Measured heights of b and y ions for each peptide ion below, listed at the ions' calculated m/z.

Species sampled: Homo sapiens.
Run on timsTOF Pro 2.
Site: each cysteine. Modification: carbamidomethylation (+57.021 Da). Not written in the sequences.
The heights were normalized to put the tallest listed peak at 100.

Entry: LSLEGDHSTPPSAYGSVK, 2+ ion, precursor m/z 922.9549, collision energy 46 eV
201.12 2 b_2
246.18 7 y_2
333.21 8 y_3
390.23 23 y_4
443.25 12 b_4
500.27 6 b_5
553.30 20 y_5
615.30 23 b_6
624.34 17 y_6
711.37 13 y_7
752.36 44 b_7
808.42 21 y_8
839.39 37 b_8
905.47 100 y_9
940.44 93 b_9
1006.52 25 y_10
1037.49 5 b_10
1093.55 28 y_11
1134.54 3 b_11
1221.57 8 b_12
1230.61 9 y_12
1292.61 9 b_13
1345.64 5 y_13
1402.66 4 y_14
1455.68 4 b_14
1512.70 10 b_15
1531.70 1 y_15
1599.73 2 b_16
1644.79 1 y_16

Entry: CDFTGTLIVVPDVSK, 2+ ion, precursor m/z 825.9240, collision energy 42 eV
276.06 22 b_2
333.21 15 y_3
423.13 11 b_3
448.24 5 y_4
524.18 13 b_4
545.29 100 y_5
581.20 12 b_5
644.36 24 y_6
682.25 20 b_6
743.43 22 y_7
795.33 14 b_7
856.51 32 y_8
908.42 13 b_8
969.60 18 y_9
1007.49 14 b_9
1070.65 13 y_10
1106.56 14 b_10
1127.67 22 y_11
1228.71 5 y_12
1375.78 16 y_13

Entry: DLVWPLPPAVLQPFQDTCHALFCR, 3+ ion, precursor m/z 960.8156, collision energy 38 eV
328.19 100 b_3
514.27 34 b_4
611.32 35 b_5
654.28 30 y_10++
724.40 45 b_6
963.43 42 y_7
1030.50 17 y_17++
1079.02 72 y_18++
1135.56 43 y_19++
1179.50 19 y_9
1184.09 76 y_20++
1277.13 38 y_21++

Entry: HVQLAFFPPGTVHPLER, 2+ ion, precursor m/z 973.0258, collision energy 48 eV
365.19 100 b_3
514.30 87 y_4
549.31 60 b_5
651.36 51 y_5
843.45 39 b_7
940.50 99 b_8
1005.55 16 y_9
1102.60 40 y_10

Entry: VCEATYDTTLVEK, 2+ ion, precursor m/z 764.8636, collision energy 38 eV
260.11 97 b_2
389.15 100 b_3
589.36 44 y_5
690.40 71 y_6
805.43 72 y_7
968.49 48 y_8
1069.54 98 y_9
1140.58 64 y_10

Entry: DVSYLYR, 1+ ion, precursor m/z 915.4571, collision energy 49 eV
451.27 81 y_3
465.20 64 b_4
578.28 63 b_5
614.33 16 y_4
701.36 39 y_5
741.35 37 b_6
800.43 100 y_6

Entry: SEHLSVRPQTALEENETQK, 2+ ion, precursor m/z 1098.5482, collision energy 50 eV
354.14 100 b_3
467.22 59 b_4
554.26 82 b_5
619.30 52 y_5
748.35 54 y_6

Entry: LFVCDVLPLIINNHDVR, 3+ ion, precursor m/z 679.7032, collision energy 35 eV
261.16 47 b_2
274.19 23 y_2
360.23 11 b_3
389.21 39 y_3
490.77 32 y_8++
520.26 21 b_4
547.31 31 y_9++
595.84 100 y_10++
635.29 15 b_5
640.32 47 y_5
652.38 38 y_11++
701.91 27 y_12++
754.36 40 y_6
759.43 33 y_13++
839.44 32 y_14++
847.44 12 b_7
867.44 27 y_7
962.51 44 y_16++
980.53 34 y_8
1093.61 25 y_9
1190.66 37 y_10

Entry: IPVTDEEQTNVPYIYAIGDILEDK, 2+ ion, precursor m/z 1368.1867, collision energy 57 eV
391.18 43 y_3
504.27 12 y_4
526.29 56 b_5
617.35 32 y_5
732.38 36 y_6
784.37 37 b_7
789.40 89 y_7
902.48 54 y_8
973.52 37 y_9
1013.48 33 b_9
1127.52 48 b_10
1136.58 61 y_10
1226.59 100 b_11
1249.67 40 y_11
1412.73 16 y_12
1509.78 32 y_13

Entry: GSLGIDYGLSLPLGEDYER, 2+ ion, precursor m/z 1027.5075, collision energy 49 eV
467.22 75 y_3
706.34 64 b_7
763.36 63 b_8
768.32 89 y_6
876.45 100 b_9
963.48 87 b_10
978.45 100 y_8
1076.56 59 b_11
1348.67 51 y_12

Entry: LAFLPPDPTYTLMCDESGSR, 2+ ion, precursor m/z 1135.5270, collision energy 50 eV
185.13 100 b_2
332.20 58 b_3
406.20 32 y_4
445.28 39 b_4
535.25 31 y_5
542.33 38 b_5
754.41 37 b_7
810.30 16 y_7
1155.48 17 y_10
1516.64 3 y_13